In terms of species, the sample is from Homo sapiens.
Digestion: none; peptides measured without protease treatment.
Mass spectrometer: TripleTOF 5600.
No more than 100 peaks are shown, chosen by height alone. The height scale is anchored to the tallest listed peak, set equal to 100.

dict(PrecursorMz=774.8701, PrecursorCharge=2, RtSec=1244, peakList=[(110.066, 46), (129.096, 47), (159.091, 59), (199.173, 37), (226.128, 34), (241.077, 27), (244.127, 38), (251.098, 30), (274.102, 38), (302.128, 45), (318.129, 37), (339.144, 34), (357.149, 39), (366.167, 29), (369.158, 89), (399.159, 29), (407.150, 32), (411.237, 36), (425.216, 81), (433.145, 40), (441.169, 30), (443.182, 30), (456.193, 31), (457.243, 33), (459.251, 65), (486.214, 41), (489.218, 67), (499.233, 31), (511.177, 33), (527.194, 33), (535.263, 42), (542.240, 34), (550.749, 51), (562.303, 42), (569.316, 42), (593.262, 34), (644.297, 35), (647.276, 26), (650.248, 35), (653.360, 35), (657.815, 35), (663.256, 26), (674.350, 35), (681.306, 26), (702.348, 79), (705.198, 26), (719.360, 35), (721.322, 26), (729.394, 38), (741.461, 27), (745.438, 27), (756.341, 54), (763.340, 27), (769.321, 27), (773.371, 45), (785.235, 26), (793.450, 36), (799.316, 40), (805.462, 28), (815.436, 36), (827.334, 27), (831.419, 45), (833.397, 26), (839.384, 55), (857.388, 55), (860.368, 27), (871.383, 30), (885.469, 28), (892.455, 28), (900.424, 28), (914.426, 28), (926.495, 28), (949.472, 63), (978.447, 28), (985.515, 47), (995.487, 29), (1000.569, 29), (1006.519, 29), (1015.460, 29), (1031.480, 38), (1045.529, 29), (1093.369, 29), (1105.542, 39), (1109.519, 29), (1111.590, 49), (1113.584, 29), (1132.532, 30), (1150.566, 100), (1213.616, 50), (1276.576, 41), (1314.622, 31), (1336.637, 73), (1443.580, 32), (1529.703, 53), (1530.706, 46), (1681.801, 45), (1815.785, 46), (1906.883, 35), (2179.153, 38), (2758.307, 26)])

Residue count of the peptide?
Its length is 15 residues.

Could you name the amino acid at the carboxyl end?
Threonine, i.e. T.

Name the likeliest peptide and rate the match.
DPWSGGGVTKDITDT 0.99

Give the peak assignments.
1150.566 y12 | 1336.637 y13 | 949.472 y9 | 159.091 immonium W | 857.388 b9 | 839.384 b9-H2O | 756.341 b8 | 550.749 b11++ | 1213.616 b12 | 486.214 b4 | 318.129 y3-H2O | 674.350 y6-H2O | 657.815 b13++ | 542.240 b11-NH3++ | 1314.622 b13 | 1132.532 y12-H2O | 399.159 b3 | 1045.529 y11-H2O | 1006.519 y10 | 892.455 y8